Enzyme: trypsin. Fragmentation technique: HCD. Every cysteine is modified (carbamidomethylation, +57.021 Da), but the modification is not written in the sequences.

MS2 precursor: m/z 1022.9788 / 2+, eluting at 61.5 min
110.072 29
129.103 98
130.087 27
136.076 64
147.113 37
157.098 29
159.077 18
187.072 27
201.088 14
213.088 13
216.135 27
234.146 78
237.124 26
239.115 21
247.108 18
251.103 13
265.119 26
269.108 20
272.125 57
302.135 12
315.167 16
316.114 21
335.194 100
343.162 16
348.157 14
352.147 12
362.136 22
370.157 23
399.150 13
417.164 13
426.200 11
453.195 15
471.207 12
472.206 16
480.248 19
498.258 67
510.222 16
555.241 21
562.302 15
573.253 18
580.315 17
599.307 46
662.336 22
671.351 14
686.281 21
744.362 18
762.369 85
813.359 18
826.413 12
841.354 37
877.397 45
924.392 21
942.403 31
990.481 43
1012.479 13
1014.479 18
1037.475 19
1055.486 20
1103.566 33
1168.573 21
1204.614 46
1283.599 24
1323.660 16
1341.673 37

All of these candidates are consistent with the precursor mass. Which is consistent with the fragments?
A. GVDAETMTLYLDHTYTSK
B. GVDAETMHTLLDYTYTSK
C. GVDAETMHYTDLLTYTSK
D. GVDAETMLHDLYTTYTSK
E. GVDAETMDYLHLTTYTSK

The answer is B. In terms of matched b and y ions, the counts are 12 for A, 21 for B, 14 for C, 12 for D and 12 for E.

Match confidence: firm
Assignments:
m/z 110.072: Imm-H
m/z 129.103: a(2)+
m/z 130.087: y(1)-NH3+
m/z 136.076: Imm-Y
m/z 147.113: y(1)+
m/z 157.098: b(2)+
m/z 159.077: int DA-CO
m/z 187.072: int DA
m/z 201.088: int AE
m/z 216.135: y(2)-H2O+
m/z 234.146: y(2)+
m/z 237.124: int YT-CO
m/z 239.115: int HT
m/z 247.108: int YT-H2O
m/z 265.119: int YT
m/z 269.108: int MH
m/z 272.125: b(3)+
m/z 302.135: int AET
m/z 315.167: a(4)+
m/z 316.114: int DAE
m/z 335.194: y(3)+
m/z 343.162: b(4)+
m/z 352.147: int TMH-H2O
m/z 362.136: int ETM
m/z 370.157: int TMH
m/z 417.164: int DAET
m/z 471.207: int TMHT
m/z 472.206: b(5)+
m/z 480.248: y(4)-H2O+
m/z 498.258: y(4)+
m/z 555.241: b(6)-H2O+
m/z 573.253: b(6)+
m/z 599.307: y(5)+
m/z 662.336: y(11)-H2O++
m/z 686.281: b(7)-H2O+
m/z 744.362: y(6)-H2O+
m/z 762.369: y(6)+
m/z 813.359: a(8)+
m/z 841.354: b(8)+
m/z 877.397: y(7)+
m/z 924.392: b(9)-H2O+
m/z 942.403: b(9)+
m/z 990.481: y(8)+
m/z 1014.479: precursor-NH3++
m/z 1037.475: b(10)-H2O+
m/z 1055.486: b(10)+
m/z 1103.566: y(9)+
m/z 1168.573: b(11)+
m/z 1204.614: y(10)+
m/z 1283.599: b(12)+
m/z 1323.660: y(11)-H2O+
m/z 1341.673: y(11)+